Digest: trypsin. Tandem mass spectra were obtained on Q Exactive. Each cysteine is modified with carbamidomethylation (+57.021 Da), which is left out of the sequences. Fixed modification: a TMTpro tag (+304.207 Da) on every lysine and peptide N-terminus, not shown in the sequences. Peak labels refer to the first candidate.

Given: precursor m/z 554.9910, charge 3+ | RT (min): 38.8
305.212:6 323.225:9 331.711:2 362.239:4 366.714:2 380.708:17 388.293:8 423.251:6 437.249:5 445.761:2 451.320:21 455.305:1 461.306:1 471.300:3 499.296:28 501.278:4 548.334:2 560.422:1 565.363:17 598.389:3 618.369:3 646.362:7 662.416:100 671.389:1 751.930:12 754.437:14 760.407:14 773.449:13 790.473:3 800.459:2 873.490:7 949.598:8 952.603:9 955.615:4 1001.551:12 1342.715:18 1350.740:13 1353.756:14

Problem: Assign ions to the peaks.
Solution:
- 451.32: y1
- 565.36: y2
- 662.42: y3
- 331.71: y3 2+
- 790.47: y4
- 362.24: b1
- 499.30: b2
- 646.36: b3
- 760.41: b4
- 380.71: b4 2+
- 873.49: b5
- 437.25: b5 2+
- 1001.55: b6
- 501.28: b6 2+
- 548.33: y2-NH3
- 773.45: y4-NH3
- 471.30: a2
- 618.37: a3
- 305.21: tag ion

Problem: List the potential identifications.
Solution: GHFNIQPNK, very high

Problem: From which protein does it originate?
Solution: NADH-cytochrome b5 reductase 1 (CYB5R1, Q9UHQ9), residues 159 to 167.

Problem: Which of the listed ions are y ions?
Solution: y1, y2, y3 and y4.